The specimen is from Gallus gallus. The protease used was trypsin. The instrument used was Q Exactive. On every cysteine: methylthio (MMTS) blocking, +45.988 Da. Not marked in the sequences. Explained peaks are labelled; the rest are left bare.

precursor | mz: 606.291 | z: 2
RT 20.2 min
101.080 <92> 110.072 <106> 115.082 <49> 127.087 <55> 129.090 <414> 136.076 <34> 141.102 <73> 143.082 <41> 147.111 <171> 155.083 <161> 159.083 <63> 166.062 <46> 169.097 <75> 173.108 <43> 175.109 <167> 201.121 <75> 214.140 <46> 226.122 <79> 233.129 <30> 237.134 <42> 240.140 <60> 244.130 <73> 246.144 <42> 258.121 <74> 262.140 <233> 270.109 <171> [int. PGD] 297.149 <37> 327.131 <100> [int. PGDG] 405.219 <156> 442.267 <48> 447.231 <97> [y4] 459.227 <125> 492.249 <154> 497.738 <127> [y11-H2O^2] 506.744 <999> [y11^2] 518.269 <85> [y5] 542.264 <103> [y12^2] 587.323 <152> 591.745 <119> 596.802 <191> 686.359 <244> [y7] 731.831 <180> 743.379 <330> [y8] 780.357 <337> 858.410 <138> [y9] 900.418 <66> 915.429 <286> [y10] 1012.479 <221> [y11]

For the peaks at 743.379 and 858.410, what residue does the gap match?
Between the peaks lies a gap of 115.031, matching aspartate (D), for which the residue mass is 115.027.

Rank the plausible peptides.
GAAPGDGPAASNAR
Assignment confidence: 99%

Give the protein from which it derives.
Signal transducer and activator of transcription (STAT6, A0A8V1A4W2), residues 286 to 299.

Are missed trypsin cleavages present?
None present.

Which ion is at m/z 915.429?
m/z: 915.429 | Ion: y10 | Description: the last 10 residues (GDGPAASNAR), charge 1+

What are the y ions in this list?
y4, y5, y7, y8, y9, y10, y11 and y12.